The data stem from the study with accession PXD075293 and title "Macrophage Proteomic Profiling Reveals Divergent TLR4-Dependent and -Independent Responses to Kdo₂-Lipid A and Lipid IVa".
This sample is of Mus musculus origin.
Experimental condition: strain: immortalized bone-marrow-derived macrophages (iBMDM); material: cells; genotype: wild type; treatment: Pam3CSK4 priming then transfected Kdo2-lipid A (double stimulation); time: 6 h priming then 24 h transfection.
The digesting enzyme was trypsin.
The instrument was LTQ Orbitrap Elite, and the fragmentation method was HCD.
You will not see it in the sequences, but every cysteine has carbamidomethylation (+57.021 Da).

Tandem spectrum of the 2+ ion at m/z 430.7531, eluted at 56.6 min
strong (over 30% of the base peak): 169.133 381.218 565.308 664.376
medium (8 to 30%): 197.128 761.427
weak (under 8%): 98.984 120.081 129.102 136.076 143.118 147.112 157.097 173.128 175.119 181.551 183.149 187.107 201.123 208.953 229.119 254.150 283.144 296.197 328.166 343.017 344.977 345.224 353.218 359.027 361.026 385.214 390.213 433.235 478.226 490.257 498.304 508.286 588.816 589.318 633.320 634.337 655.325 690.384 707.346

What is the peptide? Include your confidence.
VPVGYGIR
Match confidence: 99%

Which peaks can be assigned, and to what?
internal-VG-CO 129.102, imm Y 136.076, internal-VG 157.097, a_2 169.133, y_1 175.119, b_2 197.128, internal-PVG 254.150, b_3 296.197, y_3 345.224, b_4 353.218, y_7++ 381.218, y_4 508.286, y_5 565.308, y_6 664.376, y_7 761.427

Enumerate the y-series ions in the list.
y1, y3, y4, y5, y6 and y7.

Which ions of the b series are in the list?
b2, b3 and b4.